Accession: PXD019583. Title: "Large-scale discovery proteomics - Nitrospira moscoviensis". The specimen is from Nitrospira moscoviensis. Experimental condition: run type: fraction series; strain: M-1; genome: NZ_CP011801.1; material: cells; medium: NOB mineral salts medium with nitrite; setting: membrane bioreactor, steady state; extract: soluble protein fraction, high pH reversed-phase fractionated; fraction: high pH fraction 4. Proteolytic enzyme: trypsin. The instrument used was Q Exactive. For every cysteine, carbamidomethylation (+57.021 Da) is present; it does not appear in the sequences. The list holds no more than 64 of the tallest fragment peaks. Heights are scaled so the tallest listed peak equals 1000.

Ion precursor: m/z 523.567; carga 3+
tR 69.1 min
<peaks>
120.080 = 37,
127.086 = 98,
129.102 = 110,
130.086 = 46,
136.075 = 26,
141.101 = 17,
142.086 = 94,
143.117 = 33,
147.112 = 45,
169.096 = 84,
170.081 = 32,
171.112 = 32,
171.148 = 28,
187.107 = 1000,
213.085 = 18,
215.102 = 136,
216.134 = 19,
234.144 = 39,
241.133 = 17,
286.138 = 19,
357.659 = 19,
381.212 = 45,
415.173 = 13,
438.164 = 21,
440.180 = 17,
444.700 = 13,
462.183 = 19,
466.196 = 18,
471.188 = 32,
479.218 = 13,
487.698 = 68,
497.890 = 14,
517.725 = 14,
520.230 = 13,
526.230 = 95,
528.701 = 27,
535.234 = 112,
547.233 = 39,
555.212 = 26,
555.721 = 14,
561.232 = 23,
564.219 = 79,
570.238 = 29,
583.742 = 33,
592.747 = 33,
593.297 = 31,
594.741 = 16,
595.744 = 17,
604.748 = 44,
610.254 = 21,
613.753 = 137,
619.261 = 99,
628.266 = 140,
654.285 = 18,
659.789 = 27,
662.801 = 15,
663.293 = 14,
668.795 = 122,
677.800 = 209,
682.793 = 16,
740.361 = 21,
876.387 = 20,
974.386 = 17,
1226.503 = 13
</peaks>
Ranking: not identified